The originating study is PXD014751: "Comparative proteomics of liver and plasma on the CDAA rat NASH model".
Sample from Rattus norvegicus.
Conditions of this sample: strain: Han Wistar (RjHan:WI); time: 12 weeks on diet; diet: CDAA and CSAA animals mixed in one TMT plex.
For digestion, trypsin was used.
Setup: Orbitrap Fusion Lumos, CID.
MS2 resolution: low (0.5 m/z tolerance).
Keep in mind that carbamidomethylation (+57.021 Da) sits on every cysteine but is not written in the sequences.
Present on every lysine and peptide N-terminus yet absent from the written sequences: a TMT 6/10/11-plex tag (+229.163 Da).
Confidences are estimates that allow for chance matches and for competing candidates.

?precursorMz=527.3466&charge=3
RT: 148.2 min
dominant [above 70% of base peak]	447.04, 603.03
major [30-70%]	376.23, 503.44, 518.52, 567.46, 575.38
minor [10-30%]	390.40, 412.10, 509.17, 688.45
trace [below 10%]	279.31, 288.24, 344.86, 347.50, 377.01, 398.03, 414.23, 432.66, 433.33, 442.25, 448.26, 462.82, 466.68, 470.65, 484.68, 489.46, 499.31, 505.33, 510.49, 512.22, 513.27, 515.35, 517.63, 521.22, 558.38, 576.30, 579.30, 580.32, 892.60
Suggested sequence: SHLVLLLQAK [near certain, 99%]
Mods: only the fixed ones
Formula: C68[13C]8H132N16[15N]2O17
Precursor mass error: -3.0 ppm
Matched intensity: 66%
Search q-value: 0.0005
Neutral mass: 1579.018 Da
Assigned peaks: 288.24 is y3 2+, 376.23 is y1, 390.40 is b5 2+, 447.04 is b6 2+, 503.44 is b7 2+, 567.46 is b8 2+ or b3, 575.38 is y3, 576.30 is y3 isotope, 603.03 is b9 2+, 688.45 is y4, 892.60 is b6